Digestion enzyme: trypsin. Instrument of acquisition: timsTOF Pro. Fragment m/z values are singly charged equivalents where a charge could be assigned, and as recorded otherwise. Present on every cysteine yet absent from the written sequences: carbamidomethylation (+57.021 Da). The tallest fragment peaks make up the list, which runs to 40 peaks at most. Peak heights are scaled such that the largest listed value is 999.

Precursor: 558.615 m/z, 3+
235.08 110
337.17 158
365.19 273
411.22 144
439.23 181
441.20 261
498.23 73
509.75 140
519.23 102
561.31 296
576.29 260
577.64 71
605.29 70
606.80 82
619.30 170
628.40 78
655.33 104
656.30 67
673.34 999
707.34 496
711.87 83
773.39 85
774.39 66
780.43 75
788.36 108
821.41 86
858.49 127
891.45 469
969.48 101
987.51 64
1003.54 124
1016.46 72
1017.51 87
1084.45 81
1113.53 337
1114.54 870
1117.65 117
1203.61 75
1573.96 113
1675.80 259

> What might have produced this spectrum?
1. NHLPVPN[Deamidated]LDPHTYR [confident]

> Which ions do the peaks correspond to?
439.23: y3, 576.29: y4, 673.34: y5, 337.17: y5++, 788.36: y6, 1016.46: y8, 1113.53: y9, 606.80: y10++, 655.33: y11++, 711.87: y12++, 365.19: b3, 561.31: b5, 773.39: b7, 235.08: b2-NH3, 441.20: internal PN[Deamidated]LD

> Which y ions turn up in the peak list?
y3, y4, y5, y6, y8, y9, y10, y11 and y12.

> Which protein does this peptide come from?
Sulfite oxidase, mitochondrial (Suox, Q8R086), residues 219 to 232.